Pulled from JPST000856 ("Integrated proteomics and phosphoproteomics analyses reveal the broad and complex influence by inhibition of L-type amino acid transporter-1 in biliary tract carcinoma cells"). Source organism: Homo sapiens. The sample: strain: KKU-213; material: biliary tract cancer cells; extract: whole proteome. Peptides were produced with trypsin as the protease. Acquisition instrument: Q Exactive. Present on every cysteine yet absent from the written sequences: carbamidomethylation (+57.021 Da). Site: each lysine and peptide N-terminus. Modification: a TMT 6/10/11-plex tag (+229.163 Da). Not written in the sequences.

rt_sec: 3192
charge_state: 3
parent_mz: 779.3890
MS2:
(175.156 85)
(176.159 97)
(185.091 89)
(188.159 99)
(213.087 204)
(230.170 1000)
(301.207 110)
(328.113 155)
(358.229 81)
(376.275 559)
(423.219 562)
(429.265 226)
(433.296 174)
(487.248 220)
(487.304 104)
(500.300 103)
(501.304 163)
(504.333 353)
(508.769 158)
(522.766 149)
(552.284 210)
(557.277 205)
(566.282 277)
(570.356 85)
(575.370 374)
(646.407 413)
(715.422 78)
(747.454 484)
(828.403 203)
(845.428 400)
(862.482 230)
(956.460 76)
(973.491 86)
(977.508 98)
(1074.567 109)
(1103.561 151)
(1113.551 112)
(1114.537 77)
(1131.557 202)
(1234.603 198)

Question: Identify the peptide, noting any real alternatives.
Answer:
  ERNTDQASMPDN[Deamidated]TAAQK - almost certain

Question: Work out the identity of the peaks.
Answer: {"185.09": "int PD-28", "213.09": "int PD", "230.17": "whole tag", "328.11": "int PDN[Deamidated]", "376.28": "y1", "423.22": "b5(2+)", "487.25": "b6(2+)", "487.30": "y2-17", "504.33": "y2", "522.77": "b7(2+)", "557.28": "b8-18(2+)", "566.28": "b8(2+)", "575.37": "y3", "646.41": "y4", "747.45": "y5", "828.40": "b5-17", "845.43": "b5", "862.48": "y6", "956.46": "b6-17", "973.49": "b6", "977.51": "y7", "1074.57": "y8", "1103.56": "a8", "1113.55": "b8-18", "1114.54": "b8-17", "1131.56": "b8"}